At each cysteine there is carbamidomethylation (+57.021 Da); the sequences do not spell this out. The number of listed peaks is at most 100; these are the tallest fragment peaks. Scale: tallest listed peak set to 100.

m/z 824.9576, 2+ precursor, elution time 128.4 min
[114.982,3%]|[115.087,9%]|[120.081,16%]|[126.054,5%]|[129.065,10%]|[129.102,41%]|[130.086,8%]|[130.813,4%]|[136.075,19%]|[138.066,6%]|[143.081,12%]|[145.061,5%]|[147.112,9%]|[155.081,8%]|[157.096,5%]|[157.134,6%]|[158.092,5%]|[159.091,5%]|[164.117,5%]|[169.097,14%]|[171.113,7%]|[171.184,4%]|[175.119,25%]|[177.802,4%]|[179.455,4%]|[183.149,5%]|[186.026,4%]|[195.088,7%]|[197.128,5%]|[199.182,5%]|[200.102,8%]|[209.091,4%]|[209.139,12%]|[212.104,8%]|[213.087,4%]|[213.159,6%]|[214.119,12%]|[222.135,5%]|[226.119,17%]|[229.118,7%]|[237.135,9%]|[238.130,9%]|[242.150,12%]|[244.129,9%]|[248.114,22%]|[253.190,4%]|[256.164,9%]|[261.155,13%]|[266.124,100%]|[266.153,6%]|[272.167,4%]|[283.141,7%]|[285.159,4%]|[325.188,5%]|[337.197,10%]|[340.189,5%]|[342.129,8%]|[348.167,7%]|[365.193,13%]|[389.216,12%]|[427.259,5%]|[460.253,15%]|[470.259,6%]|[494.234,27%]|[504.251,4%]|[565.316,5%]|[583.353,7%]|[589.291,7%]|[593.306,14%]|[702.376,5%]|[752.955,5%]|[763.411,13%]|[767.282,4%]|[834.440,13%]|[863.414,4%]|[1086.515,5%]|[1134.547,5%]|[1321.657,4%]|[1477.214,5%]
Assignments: b2 = 129.065, y1-H2O = 129.102, y1-NH3 = 130.086, y1 = 147.112, internal-AGA = 200.102, a3 = 238.130, internal-VAA = 242.150, y2-NH3 = 244.129, b3-H2O = 248.114, internal-AAL = 256.164, y2 = 261.155, b3 = 266.124, a4 = 337.197, b4 = 365.193, y4 = 389.216, y5 = 460.253, y10-H2O++ = 470.259, b5 = 494.234, y6 = 589.291, b6 = 593.306, y7 = 702.376, b8 = 763.411, b9 = 834.440
Peptide call: AGHVEVVAALLEAGANK 0.99
Molecular formula: C72H121N21O23
Calculated monoisotopic mass: 1647.8944 Da
Error: +3.8 ppm
Source protein: Uncharacterized protein (CHLRE_11g482001v5, A0A2K3D8S7)
Position in protein: 962-978
Measured neutral mass: 1647.901 Da

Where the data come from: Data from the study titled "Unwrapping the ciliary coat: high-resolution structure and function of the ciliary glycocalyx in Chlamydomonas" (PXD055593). The sample material stems from Chlamydomonas reinhardtii. Experimental condition: strain: M32; genotype: wild type; material: isolated cilia. Digestion: trypsin. Mass spectrometer Q Exactive HF, fragmentation HCD.